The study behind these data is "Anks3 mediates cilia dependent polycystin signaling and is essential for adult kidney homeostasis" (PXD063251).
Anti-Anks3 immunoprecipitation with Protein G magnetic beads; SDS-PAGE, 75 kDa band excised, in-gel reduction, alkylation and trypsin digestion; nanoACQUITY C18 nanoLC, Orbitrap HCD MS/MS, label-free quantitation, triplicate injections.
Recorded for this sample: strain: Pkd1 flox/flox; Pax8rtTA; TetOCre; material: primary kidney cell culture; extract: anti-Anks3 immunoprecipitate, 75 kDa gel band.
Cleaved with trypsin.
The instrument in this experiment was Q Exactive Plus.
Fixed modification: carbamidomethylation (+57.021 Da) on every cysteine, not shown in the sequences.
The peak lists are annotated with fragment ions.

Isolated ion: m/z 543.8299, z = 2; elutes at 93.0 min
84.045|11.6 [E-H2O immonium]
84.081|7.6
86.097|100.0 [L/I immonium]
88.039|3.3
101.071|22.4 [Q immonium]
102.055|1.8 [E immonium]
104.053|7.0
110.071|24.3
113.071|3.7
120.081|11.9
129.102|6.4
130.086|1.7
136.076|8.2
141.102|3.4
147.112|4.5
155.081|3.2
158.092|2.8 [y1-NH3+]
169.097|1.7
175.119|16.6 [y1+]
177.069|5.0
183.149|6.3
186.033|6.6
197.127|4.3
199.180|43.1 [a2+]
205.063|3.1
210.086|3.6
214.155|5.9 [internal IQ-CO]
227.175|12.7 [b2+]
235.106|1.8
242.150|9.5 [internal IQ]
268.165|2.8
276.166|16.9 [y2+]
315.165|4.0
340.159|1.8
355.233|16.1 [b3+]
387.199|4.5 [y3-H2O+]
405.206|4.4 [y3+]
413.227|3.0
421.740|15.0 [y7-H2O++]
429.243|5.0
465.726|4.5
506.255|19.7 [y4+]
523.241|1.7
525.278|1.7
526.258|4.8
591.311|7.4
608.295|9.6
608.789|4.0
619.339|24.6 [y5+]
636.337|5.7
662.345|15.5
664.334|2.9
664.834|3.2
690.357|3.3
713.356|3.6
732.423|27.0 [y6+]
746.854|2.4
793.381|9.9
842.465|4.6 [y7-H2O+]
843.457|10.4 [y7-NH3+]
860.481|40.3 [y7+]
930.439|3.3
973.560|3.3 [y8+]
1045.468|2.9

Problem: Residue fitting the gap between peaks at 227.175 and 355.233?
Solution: They sit 128.058 apart, and that matches glutamine (Q) (residue mass 128.059).

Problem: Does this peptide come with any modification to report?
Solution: No.

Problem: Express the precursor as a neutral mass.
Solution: Neutral mass: 1085.645 Da; formula: (m/z − 1.00728) × 2.

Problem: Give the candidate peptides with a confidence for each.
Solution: IIQLLTETR [firm]

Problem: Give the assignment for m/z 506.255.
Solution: m/z 506.255 represents y4+, namely the last 4 residues (TETR), charge 1+.